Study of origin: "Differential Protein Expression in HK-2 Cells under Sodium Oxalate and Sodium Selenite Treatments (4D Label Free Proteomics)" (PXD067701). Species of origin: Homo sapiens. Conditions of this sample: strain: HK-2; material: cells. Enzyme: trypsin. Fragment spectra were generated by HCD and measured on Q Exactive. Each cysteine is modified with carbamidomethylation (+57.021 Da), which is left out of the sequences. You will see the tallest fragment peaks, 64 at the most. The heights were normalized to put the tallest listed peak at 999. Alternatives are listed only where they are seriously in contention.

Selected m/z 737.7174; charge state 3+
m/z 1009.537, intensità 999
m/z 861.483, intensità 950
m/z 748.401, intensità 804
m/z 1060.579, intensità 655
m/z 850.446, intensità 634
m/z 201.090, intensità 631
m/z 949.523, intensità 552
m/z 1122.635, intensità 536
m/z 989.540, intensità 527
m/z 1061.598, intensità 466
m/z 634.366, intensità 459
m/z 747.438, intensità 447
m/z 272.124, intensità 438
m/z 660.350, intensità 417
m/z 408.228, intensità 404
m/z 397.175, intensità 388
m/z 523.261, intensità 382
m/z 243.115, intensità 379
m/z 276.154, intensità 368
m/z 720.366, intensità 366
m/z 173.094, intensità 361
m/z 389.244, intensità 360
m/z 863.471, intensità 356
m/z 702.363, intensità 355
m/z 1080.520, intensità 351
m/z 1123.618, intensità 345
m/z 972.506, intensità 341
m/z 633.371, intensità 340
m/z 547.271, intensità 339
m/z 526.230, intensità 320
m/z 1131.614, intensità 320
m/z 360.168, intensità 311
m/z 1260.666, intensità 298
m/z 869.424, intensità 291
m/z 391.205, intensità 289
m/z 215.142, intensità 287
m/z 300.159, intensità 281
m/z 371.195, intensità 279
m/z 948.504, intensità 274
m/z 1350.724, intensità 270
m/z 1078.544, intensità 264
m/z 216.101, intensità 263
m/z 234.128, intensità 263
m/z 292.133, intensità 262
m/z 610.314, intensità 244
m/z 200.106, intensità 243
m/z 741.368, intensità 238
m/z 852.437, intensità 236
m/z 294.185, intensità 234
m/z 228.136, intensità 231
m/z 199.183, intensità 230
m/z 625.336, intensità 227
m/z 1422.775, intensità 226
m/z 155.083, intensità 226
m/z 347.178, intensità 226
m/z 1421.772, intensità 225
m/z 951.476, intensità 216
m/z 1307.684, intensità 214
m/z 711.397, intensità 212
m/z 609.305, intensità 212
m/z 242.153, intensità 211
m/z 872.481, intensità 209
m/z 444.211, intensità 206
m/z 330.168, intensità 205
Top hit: AEAFQLYQEAAQLDMLLEK (prob. 0.99)
Mods: none; Molecular formula: C99H155N23O32S; Precursor error: +16.9 ppm; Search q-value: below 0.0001; Observed mass: 2210.130 Da
Peak assignments:
y2 276.154
y3 389.244
y5 633.371
y6 748.401
y7 861.483
y8 989.540
y9 1060.579
y10 1131.614
y11 1260.666
b2 201.090
b3 272.124
b6 660.350
b8 951.476
b9 1080.520
y8-NH3 972.506
a2 173.094